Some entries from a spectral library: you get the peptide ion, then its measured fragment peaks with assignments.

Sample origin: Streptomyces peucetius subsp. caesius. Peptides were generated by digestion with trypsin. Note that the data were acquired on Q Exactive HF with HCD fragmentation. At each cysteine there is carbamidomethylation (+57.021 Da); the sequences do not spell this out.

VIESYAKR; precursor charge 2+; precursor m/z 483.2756
70.066|0.129
72.082|0.401 V immonium
74.061|0.026
76.475|0.017
82.664|0.015
83.708|0.018
84.045|0.039 E-H2O immonium
84.081|0.146 K-NH3 immonium
86.092|0.017
86.097|0.739 L/I immonium
87.056|0.023
102.056|0.048 E immonium
110.072|0.073
112.087|0.049 R-NH3 immonium
116.071|0.020
129.103|0.226
130.087|0.061
136.076|0.087 Y immonium
141.103|0.018
143.081|0.022
143.119|0.035
144.103|0.021
147.113|0.037
155.081|0.018
158.093|0.023 y1-NH3
159.077|0.020
169.097|0.020
175.120|0.281 y1
185.146|0.035
185.165|1.000 a2
186.124|0.021
187.108|0.023
201.125|0.021
203.104|0.020
204.135|0.032
213.160|0.273 b2
215.139|0.046 IE-CO internal
235.055|0.018
240.138|0.019
243.109|0.025
243.135|0.064 IE internal
269.161|0.028 y4++
289.161|0.027
301.493|0.033
301.527|0.024
303.214|0.045 y2
310.103|0.019
312.678|0.043 y5++
313.885|0.023
359.193|0.020
368.194|0.136 y6-H2O++
374.253|0.072 y3
377.199|0.049 y6++
433.740|0.124 y7++
474.244|0.021
537.317|0.068 y4
544.358|0.022
578.261|0.031
591.285|0.018
624.347|0.313 y5
735.378|0.060 y6-H2O
753.389|0.564 y6
765.454|0.018
866.480|0.050 y7
Confidence in the match: 99%

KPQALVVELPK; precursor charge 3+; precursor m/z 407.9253
86.097|0.730 L/I immonium
99.056|0.036
101.071|0.047 Q immonium
102.055|0.076 E immonium
110.072|0.109
115.087|0.046
120.081|0.391
127.087|0.042
129.066|0.049
129.103|0.384 y1-H2O
130.066|0.072
130.086|0.167 y1-NH3
136.076|0.060
147.113|0.453 y1
157.134|0.044 AL-CO internal
159.092|0.044
169.134|0.051
170.060|0.036
171.150|0.064 VV-CO internal
173.128|0.117
175.119|0.273
185.129|0.040 AL internal
185.165|0.050
187.087|0.039
197.129|0.081
199.144|0.048 VV internal
201.125|0.114 VE-CO internal
209.129|0.055 b2-NH3
211.144|0.055 LP internal
215.139|0.036
225.687|0.047
225.719|0.043
226.119|0.097 PQ internal
226.155|0.341 b2
229.118|0.127 VE internal
233.165|0.264
236.150|0.064
237.153|0.073
244.166|1.000 y2
251.151|0.053
261.161|0.070 b5-NH3++
294.182|0.081
297.156|0.161 PQA internal
328.188|0.073 VVE internal
336.202|0.051 b3-H2O
339.239|0.058 y3-H2O
354.213|0.069 b3
357.251|0.175 y3
371.241|0.107
382.245|0.039
389.237|0.144
410.241|0.106 PQAL internal
425.252|0.323 b4
468.281|0.099 y4-H2O
486.293|0.156 y4
520.323|0.056 b5-H2O
538.336|0.461 b5
543.256|0.055
552.278|0.104
553.279|0.128
559.319|0.078
585.362|0.231 y5
637.404|0.245 b6
684.424|0.060 y6
Confidence in the match: 99%

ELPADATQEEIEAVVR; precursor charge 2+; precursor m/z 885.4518
130.396|0.036
136.076|0.033
141.102|0.239 PA-CO internal
150.059|0.036
169.097|0.246 PA internal
175.120|0.186 y1
185.093|0.042
187.071|0.040 AD internal
197.128|0.061
201.123|0.036
212.139|0.038
215.139|0.353 a2
224.329|0.062
225.124|0.040 b2-H2O
243.135|0.106 b2
251.106|0.051
258.144|0.032
270.107|0.055
274.188|0.138 y2
284.124|1.000 PAD internal
318.130|0.054
322.178|0.044 b3-H2O
327.166|0.078
341.144|0.039 TQE-H2O internal
355.161|0.283 PADA internal
359.156|0.032 TQE internal
373.255|0.091 y3
438.199|0.174
444.294|0.223 y4
456.210|0.126 PADAT internal
508.238|0.052 b5-H2O
549.222|0.036
566.260|0.031
573.336|0.229 y5
584.267|0.082 PADATQ internal
686.422|0.206 y6
695.296|0.031
713.307|0.069
755.384|0.100 y14-H2O++
755.880|0.141 y14-NH3++
764.390|0.269 y14++
815.462|0.290 y7
827.360|0.067
828.376|0.032
842.351|0.064
926.496|0.041 y8-H2O
944.296|0.036
944.504|0.446 y8
955.441|0.030 b9
1054.548|0.064 y9-H2O
1055.536|0.120 y9-NH3
1072.564|0.416 y9
1074.562|0.044
1084.471|0.032 b10
1155.574|0.031
1173.611|0.598 y10
1244.354|0.031
1244.650|0.314 y11
1341.669|0.046 y12-H2O
1342.633|0.034
1359.675|0.323 y12
1361.660|0.054
1430.705|0.145 y13
1527.769|0.202 y14
Confidence in the match: 99%

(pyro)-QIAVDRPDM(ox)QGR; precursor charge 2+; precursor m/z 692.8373
101.071|0.061 Q immonium
110.072|0.172
112.087|0.047 R-NH3 immonium
120.082|0.055
129.103|0.071
130.086|0.035
136.076|0.025
143.118|0.028
147.113|0.034
156.077|0.027
157.110|0.022 y1-H2O
158.093|0.050 y1-NH3
171.112|0.026
175.119|0.326 y1
185.092|0.021
187.144|0.052
197.129|0.027 a2
207.113|0.096 b2-H2O
212.102|0.023
235.109|0.051
244.166|0.115
247.145|0.050
253.094|0.027
264.134|0.028
273.120|0.025
290.151|0.065
296.160|0.031 b3
301.495|0.033
301.531|0.037
330.183|0.022
360.201|0.036 y3
386.205|0.027
394.187|0.032
406.214|0.129 y7-CH4SO++
438.210|0.107 y7++
443.235|0.127 y4-CH4SO
493.250|0.041
494.236|0.037
495.265|0.026
507.235|0.050 y4
547.599|0.029
564.292|0.053
565.333|0.190
618.315|0.063
639.829|0.024
651.836|0.024
652.332|0.026
655.320|0.071 y6-CH4SO
660.837|1.000 p-CH4SO++
660.964|0.036
661.455|0.033
666.352|0.038 b6
674.372|0.022
676.361|0.022
683.833|0.066 p-H2O++
684.825|0.030
719.318|0.024 y6
752.367|0.051
752.866|0.079
753.357|0.025
820.896|0.026
821.384|0.029
878.441|0.133 b8
909.421|0.025
Confidence in the match: 99%

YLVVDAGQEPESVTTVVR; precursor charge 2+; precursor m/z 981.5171
136.076|0.218 Y immonium
171.149|0.066 VV-CO internal
175.120|0.148 y1
185.165|0.027 LV-CO internal
186.088|0.029 GQ internal
187.071|0.032 DA internal
199.144|0.050 VV internal
213.160|0.043 LV internal
215.103|0.030 VD internal
226.119|0.054
229.155|0.037
249.160|0.499 a2
257.124|0.047 AGQ internal
274.187|0.072 y2
277.155|0.865 b2
286.140|0.046 VDA internal
301.503|0.045
314.171|0.085 VVD internal
331.201|0.054
348.192|0.029
350.135|0.066
354.178|0.050
372.151|0.047 DAGQ internal
373.255|0.049 y3
376.224|0.325 b3
385.210|0.028 VVDA internal
425.212|0.034
427.256|0.039 LVVD internal
449.205|0.028
463.216|0.065
471.218|0.028
474.303|0.047 y4
475.291|0.031 b4
501.191|0.029
513.321|0.061
514.318|0.071
562.292|0.069
572.305|0.029 b5-H2O
575.354|0.135 y5
619.312|0.029
674.415|0.039 y6
761.451|0.100 y7
967.487|0.027
970.533|0.028
987.548|1.000 y9
1038.531|0.044
1098.569|0.042 y10-H2O
1116.593|0.354 y10
1188.590|0.027
1227.617|0.048 y11-NH3
1244.650|0.139 y11
1252.669|0.075
1284.654|0.029 y12-NH3
1301.334|0.026
1301.673|0.465 y12
1365.739|0.039
1372.705|0.303 y13
1374.693|0.030
1436.772|0.028
1469.709|0.030
1470.696|0.039
1487.736|0.404 y14
1586.801|0.166 y15
1685.849|0.044
Confidence in the match: 99%

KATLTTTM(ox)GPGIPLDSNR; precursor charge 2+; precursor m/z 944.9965
167.118|0.054
175.119|0.328 y1
183.113|0.048 b2-NH3
185.129|0.076
197.166|0.064
200.140|0.062 b2
215.140|0.058 TL internal
224.444|0.201
261.161|0.045
268.167|0.063 PGI internal
272.173|0.050
273.192|0.066 a3
301.187|0.124 b3
301.505|0.089
303.215|0.050
313.223|0.046
360.225|0.060
376.194|0.601 y3
386.280|0.064 a4
396.259|0.062 b4-H2O
414.272|0.119 b4
436.670|0.047
453.284|0.050
491.221|0.082 y4
497.309|0.113 b5-H2O
641.331|0.061
667.309|0.049
684.339|0.071 y6-NH3
700.677|0.049
701.358|1.000 y6
728.420|0.156
800.458|0.089
846.433|0.070 b8-H2O
871.465|0.055 y8
890.983|0.117
891.985|0.143
892.492|0.223
903.996|0.088
904.481|0.065
913.003|0.327
922.953|0.057
927.488|0.067
935.975|0.143
936.958|0.069
968.513|0.252 y9
969.529|0.101
975.506|0.049
1025.538|0.542 y10
1026.529|0.239
1082.580|0.058
1108.588|0.208
1109.575|0.122
1124.625|0.124 b12-CH4SO
1160.630|0.070 a12
1172.565|0.118 y11
1188.634|0.117 b12
1209.630|0.203 y12-CH4SO
1211.621|0.067
1273.623|0.110 y12
1310.672|0.253 y13-CH4SO
1374.655|0.131
1411.722|0.226 y14-CH4SO
1475.704|0.180
1525.812|0.054
Confidence in the match: 99%